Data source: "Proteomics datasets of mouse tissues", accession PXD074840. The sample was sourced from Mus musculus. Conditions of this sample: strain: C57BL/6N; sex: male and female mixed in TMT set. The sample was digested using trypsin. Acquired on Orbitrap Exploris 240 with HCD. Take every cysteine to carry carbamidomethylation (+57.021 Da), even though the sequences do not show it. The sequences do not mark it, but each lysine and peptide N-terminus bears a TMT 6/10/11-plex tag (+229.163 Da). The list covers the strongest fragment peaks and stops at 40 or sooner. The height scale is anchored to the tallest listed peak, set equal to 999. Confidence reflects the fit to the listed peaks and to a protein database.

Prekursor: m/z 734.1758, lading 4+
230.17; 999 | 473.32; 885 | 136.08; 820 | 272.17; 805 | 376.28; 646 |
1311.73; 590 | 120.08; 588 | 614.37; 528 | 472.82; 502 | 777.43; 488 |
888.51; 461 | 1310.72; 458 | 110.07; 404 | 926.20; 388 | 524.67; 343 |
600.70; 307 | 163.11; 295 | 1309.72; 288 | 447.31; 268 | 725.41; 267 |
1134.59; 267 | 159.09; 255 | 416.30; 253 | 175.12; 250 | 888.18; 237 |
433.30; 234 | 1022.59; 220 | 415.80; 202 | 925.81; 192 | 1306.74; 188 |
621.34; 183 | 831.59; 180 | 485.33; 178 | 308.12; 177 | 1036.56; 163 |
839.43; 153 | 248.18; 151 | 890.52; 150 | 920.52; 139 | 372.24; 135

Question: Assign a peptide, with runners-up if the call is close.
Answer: AALEYLEDIDLKTLEKEPR, secure

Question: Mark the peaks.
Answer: 175.12 [y(1)], 272.17 [y(2)], 524.67 [y(9)+++], 600.70 [y(11)+++], 1022.59 [y(13)++], 372.24 [b(2)], 485.33 [b(3)], 614.37 [b(4)], 777.43 [b(5)], 890.52 [b(6)], 1134.59 [b(8)], 888.18 [b(17)+++], 136.08 [Imm-Y], 230.17 [intact tag], 888.51 [b(17)+++ 13C]

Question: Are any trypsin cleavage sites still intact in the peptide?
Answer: The chain stayed uncut after K12 and K16, which makes 2.

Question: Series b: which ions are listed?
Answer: b2, b3, b4, b5, b6, b8 and b17.